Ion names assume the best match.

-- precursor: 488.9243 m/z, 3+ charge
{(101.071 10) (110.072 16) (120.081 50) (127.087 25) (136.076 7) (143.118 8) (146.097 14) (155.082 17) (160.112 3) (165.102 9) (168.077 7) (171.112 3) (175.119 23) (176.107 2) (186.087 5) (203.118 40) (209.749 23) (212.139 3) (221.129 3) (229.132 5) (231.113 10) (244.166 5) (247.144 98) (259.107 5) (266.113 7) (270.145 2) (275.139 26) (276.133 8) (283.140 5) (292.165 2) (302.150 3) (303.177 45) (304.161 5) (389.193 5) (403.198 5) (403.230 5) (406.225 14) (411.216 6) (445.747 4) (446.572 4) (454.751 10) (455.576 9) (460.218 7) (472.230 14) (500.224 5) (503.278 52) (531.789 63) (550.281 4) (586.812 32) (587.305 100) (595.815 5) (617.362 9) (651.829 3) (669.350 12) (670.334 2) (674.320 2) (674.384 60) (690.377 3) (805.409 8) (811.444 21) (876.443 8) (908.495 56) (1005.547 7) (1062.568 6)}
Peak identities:
175.119 y1 +R
304.161 y2 +E
403.230 y3 +V
617.362 y5 +IT
674.384 y6 +G
811.444 y7 +H
406.225 y7^2
908.495 y8 +P
454.751 y8^2
1005.547 y9 +P
503.278 y9^2
1062.568 y10 +G
531.789 y10^2
595.815 y11^2 +Q
669.350 y12^2 +F
446.572 y12^3
275.139 b2 +[+26.0157]-TF
403.198 b3 +Q
460.218 b4 +G
445.747 y8-H2O^2
586.812 y11-H2O^2
587.305 y11-NH3^2
247.144 a2
127.087 internal-GP-CO
143.118 internal-GI-CO
155.082 internal-GP
171.112 internal-GI
186.087 internal-QG
276.133 internal-FQ
283.140 internal-QGP
389.193 internal-GPPH
101.071 imm. Q
110.072 imm. H
120.081 imm. F
Matches:
  [+26.0157]-TFQGPPHGITVER: likely
Measured neutral mass: 1463.751 Da

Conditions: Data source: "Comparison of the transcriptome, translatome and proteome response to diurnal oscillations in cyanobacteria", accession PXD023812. Sampled organism(s): Synechocystis sp. PCC 6803 substr. GT-I. Experimental condition: strain: PCC 6803 substrain GT-I; material: cells; medium: BG-11; setting: turbidostat photobioreactor, artificial day-night light regime, 7% CO2. The protease used was trypsin. The spectra come from Q Exactive HF, and fragmentation was by HCD.